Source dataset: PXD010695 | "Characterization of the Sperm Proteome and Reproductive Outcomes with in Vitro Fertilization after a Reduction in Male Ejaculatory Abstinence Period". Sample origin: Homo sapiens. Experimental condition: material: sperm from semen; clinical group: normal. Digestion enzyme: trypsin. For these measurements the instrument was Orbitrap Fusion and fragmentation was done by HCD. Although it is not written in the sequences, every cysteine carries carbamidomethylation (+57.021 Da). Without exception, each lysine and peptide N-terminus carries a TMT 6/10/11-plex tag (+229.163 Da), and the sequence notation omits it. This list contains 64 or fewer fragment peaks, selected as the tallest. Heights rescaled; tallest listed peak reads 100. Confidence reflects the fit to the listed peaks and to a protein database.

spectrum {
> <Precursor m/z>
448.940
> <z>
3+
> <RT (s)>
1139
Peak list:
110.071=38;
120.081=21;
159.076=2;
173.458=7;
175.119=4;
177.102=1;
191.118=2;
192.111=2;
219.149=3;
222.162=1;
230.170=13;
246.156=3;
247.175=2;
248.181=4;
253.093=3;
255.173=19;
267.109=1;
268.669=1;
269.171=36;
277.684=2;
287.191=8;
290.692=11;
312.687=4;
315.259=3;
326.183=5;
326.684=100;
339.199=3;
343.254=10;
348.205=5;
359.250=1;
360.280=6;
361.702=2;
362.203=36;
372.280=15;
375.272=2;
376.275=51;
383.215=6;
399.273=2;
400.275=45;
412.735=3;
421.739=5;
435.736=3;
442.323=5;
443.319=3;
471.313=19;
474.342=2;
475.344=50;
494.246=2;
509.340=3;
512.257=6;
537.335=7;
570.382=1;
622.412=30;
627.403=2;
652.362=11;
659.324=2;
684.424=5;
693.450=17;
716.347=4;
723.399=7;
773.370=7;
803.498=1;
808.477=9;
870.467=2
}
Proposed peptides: {"GIHDAFVK": 0.99}
Chemical formula: C57[13C]8H103N13[15N]2O15 | Bonds covered: 7 of 7 | From protein: Succinate-semialdehyde dehydrogenase, mitochondrial (ALDH5A1, P51649) | Residues: 351-358 | Observed mass: 1343.798 Da | Residues the ladder does not order: none
Assigned peaks:
y1 +K: 376.275
y2 +V: 475.344
y3 +F: 622.412
y4 +A: 693.450
y5 +D: 808.477
b1 +G: 287.191
b2 +I: 400.275
b3 +H: 537.335
b3++: 269.171
b4 +D: 652.362
b4++: 326.684
b5 +A: 723.399
b5++: 362.203
b6 +F: 870.467
b6++: 435.736
y1-NH3: 359.250
a2: 372.280
a3: 509.340
internal-HD: 253.093
immonium H: 110.071
immonium F: 120.081
whole tag: 230.170
Probable co-eluting peptide: LQVGGFEHAR, charge 3, m/z 448.25; its peaks: y1 175.119, y2 246.156, y3 383.215, b2 471.313, y4 512.257, b3 570.382, b4 627.403, y5 659.324, b5 684.424, y6 716.347, y7 773.370